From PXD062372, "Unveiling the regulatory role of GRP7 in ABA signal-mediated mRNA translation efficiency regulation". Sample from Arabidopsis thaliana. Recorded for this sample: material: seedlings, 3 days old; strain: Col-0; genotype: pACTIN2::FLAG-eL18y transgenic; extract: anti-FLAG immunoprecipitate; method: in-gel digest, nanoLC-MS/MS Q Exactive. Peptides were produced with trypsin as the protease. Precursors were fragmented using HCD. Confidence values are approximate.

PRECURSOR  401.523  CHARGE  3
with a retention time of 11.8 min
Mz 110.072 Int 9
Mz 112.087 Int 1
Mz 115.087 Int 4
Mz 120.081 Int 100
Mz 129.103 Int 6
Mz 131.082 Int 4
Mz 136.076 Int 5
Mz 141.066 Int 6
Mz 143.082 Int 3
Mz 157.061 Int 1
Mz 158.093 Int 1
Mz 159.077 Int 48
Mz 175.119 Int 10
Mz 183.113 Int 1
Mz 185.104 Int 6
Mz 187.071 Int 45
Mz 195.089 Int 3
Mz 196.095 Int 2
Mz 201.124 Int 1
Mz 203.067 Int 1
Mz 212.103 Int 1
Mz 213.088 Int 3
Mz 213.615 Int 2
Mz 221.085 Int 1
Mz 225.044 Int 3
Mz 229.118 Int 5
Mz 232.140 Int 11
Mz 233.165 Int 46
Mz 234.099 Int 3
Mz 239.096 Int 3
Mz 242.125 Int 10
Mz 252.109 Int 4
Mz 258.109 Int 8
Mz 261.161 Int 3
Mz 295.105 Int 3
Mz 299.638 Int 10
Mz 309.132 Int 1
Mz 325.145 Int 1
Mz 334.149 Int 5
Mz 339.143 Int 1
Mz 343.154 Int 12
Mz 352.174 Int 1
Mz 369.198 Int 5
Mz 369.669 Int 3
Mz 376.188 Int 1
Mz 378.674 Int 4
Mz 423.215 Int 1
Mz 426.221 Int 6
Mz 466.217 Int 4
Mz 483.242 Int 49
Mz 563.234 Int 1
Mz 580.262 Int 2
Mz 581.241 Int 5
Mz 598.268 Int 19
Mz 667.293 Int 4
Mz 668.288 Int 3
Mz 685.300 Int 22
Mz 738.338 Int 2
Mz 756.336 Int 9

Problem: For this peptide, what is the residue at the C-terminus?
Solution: R (arginine).

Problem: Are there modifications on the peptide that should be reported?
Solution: Yes, the peptide is modified: deamidation on N7.

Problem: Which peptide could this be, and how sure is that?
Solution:
- FIDAASN[+0.9840]GGHGR - 0.99

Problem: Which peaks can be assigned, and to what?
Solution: y1 = 175.119 | y2 = 232.140 | y3 = 369.198 | y3++ = 185.104 | y4 = 426.221 | y4++ = 213.615 | y5 = 483.242 | y5++ = 242.125 | y6 = 598.268 | y6++ = 299.638 | y7 = 685.300 | y7++ = 343.154 | y8 = 756.336 | y8++ = 378.674 | b2 = 261.161 | b3 = 376.188 | y1-NH3 = 158.093 | y3-NH3 = 352.174 | y5-NH3 = 466.217 | y6-NH3 = 581.241 | y7-H2O = 667.293 | y7-H2O++ = 334.149 | y8-H2O++ = 369.669 | a2 = 233.165 | internal-AA-CO = 115.087 | internal-AS-CO = 131.082 | internal-AS-H2O = 141.066 | internal-AA = 143.082 | internal-AS = 159.077 | internal-DA = 187.071 | internal-GH = 195.089 | internal-ID-CO = 201.124 | internal-SN[+0.9840] = 203.067 | internal-ID = 229.118 | internal-GGH = 252.109 | internal-DAA = 258.109 | internal-GGHG = 309.132 | immonium H = 110.072 | immonium R-NH3 = 112.087 | immonium F = 120.081

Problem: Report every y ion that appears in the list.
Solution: y1, y2, y3, y4, y5, y6, y7 and y8.